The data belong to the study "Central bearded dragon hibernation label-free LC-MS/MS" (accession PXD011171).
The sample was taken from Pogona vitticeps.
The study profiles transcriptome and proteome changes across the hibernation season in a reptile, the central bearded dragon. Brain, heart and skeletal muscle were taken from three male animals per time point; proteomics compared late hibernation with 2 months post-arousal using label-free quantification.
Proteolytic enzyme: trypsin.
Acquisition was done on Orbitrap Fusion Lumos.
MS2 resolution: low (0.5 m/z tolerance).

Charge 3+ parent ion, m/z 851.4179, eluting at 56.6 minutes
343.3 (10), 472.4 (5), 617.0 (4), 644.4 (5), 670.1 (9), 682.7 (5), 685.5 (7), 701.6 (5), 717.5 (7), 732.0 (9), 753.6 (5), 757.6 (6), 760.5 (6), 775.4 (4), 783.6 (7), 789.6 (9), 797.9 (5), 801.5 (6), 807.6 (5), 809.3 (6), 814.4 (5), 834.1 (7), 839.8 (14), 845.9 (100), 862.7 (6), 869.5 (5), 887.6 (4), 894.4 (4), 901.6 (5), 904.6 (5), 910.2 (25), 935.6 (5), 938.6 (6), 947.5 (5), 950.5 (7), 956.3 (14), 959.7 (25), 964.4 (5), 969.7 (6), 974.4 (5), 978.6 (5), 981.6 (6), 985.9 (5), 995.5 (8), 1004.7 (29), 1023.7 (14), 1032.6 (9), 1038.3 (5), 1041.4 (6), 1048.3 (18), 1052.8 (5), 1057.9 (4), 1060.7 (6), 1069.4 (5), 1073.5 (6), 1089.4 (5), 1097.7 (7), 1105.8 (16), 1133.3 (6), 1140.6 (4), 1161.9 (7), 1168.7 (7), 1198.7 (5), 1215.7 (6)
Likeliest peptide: QSGSFKVLQDMVSEESDGRPVTR - very strong
PTMs: none
Formula: C106H174N32O39S
Precursor mass error: -0.7 ppm
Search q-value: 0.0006
Source protein: PDZ and LIM domain protein 3 (PDLIM3, A0A6J0UD35)
Position in protein: 249-271
Precursor neutral mass: 2551.232 Da
Residues the ladder does not order: Q1-G3, S4-F5, L8-Q9, D10-E15, S16-D17, G18-R19, P20-R23
Peak assignments:
472.4 → y4
685.5 → y6
887.6 → y8
789.6 → y14 2+
910.2 → y16 2+
959.7 → y17 2+
1023.7 → y18 2+
1140.6 → y20 2+
869.5 → y8-H2O
1073.5 → b10-NH3
343.3 → y6 2+ or b4-NH3
732.0 → y13 2+ or y19 3+